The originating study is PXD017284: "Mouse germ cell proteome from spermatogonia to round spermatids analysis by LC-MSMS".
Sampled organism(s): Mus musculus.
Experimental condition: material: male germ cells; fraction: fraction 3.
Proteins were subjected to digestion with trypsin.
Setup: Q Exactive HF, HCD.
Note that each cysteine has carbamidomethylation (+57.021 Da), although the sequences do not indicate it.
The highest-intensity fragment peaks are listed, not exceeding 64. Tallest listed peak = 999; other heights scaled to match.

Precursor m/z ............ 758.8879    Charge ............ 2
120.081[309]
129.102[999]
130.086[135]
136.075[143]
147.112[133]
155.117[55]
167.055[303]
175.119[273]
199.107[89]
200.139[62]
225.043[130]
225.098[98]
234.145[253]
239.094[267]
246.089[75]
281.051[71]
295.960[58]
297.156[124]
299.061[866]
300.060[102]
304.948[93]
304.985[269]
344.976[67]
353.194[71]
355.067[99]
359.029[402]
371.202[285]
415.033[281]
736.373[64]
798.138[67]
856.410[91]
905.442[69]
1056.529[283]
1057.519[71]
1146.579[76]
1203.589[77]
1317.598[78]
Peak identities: 120.081 -> imm. F, 129.102 -> y1-18, 130.086 -> y1-17, 147.112 -> y1, 200.139 -> b2, 234.145 -> y2, 297.156 -> b3-17, 353.194 -> y3-18, 371.202 -> y3, 856.410 -> y7, 905.442 -> b8, 1056.529 -> y9, 1146.579 -> b10, 1203.589 -> y10
Assignment: KANFSLEDIQHSK
Confidence in the match: high, 99%
Modified residues: none; Matched intensity: 42%; Cleavages seen: 8 of 12; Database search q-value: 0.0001; From protein: 3-keto-steroid reductase/17-beta-hydroxysteroid dehydrogenase 7 (Hsd17b7, O88736); Location: 176-188; Taxon: Mus musculus